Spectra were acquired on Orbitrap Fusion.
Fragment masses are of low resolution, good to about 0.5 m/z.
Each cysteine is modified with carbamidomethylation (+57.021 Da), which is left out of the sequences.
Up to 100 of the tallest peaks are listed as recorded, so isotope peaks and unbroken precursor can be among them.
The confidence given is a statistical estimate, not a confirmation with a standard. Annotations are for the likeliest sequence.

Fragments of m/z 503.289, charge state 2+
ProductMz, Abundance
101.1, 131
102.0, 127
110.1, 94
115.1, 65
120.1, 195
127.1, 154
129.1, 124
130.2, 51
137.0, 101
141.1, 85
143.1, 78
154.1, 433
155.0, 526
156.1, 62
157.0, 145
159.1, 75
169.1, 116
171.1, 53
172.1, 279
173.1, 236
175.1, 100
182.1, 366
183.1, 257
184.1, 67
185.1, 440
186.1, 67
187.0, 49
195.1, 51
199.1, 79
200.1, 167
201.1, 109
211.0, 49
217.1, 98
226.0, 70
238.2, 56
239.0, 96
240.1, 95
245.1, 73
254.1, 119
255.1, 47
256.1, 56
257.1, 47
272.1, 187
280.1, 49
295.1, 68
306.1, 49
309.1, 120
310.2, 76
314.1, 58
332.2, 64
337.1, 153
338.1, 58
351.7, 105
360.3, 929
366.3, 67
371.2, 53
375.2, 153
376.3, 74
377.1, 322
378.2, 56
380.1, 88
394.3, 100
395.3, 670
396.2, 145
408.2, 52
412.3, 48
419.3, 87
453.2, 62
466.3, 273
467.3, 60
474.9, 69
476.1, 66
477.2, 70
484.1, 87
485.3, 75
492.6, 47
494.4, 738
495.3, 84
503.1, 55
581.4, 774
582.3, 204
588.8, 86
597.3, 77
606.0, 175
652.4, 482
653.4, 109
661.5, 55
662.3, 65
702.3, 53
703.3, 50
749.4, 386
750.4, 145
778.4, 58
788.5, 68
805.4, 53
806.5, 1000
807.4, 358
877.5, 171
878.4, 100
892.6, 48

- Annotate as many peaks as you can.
  y8 at 806.5 | y5 at 581.4 | y3 at 395.3 | y6 at 652.4 | y1 at 185.1 | y7 at 749.4 | b2-H2O at 182.1 | y8 isotope at 807.4 | a2 at 172.1 | y5 isotope at 582.3 | y9 at 877.5 | b2 at 200.1 | b4-NH3 at 337.1 | y7^2+ at 375.2 | y3 isotope at 396.2 | y7 isotope at 750.4 | a1 at 101.1 | y6 isotope at 653.4 | y9 isotope at 878.4 | b3-H2O at 239.0 | y8-H2O at 788.5 | b5-NH3 at 408.2 | b3 at 257.1

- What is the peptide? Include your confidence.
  {"QAGPASVPLR(+10.01)": "99%"}

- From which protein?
  Protein disulfide-isomerase A3 (PDIA3, P30101), residues 131 to 140.

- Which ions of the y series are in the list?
  y1, y3, y5, y6, y7, y8 and y9.

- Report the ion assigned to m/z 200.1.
  m/z: 200.1 | Ion: b2 | Description: the first 2 residues (QA), charge 1+

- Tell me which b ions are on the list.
  b2 and b3.